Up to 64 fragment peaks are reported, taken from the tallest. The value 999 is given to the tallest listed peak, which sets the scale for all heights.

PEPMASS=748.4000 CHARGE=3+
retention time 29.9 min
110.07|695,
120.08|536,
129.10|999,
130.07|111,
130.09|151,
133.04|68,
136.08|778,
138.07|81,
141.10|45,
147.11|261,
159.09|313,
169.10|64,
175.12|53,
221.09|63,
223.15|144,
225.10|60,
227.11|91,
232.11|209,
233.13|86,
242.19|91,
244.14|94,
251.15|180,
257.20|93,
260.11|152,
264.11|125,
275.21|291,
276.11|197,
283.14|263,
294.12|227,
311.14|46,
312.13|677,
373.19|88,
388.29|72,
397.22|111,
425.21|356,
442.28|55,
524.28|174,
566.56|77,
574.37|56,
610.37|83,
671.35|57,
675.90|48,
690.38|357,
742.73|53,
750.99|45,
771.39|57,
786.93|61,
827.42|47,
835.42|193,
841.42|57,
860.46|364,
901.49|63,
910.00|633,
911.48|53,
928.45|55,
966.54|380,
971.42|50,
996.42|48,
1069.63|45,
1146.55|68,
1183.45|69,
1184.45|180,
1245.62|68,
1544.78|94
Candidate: SSHLVFINTREEQQWIKK (99%)
Chemical formula: C101H159N29O29
Theoretical neutral mass: 2242.1859 Da
Explained intensity: 67%
Backbone bonds with an ion: 10 of 17
Taxon: Homo sapiens
Neutral mass: 2242.178 Da
Fragment matches:
ion	m/z
immonium H	110.07
immonium F	120.08
y1-H2O+	129.10
y1-NH3+	130.09
y1+	147.11
immonium W	159.09
HL-CO internal	223.15
SH internal	225.10
IK internal	242.19
HL internal	251.15
y2-H2O+	257.20
y2+	275.21
b3-H2O+	294.12
b3+	312.13
y3+	388.29
a4+	397.22
b4+	425.21
b5+	524.28
y4+	574.37
b6+	671.35
y16+++	690.38
b13++	771.39
y12++	786.93
b14++	835.42
y13++	860.46
y14-NH3++	901.49
y14++	910.00
b15++	928.45
y15++	966.54

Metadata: The origin of the sample is Homo sapiens. Sample conditions: material: urine; clinical group: healthy; extract: protein fraction (ultrafiltration retentate, digested); fraction: fraction 7-9; method: LC-MS/MS, Q Exactive. Fragmentation type: HCD.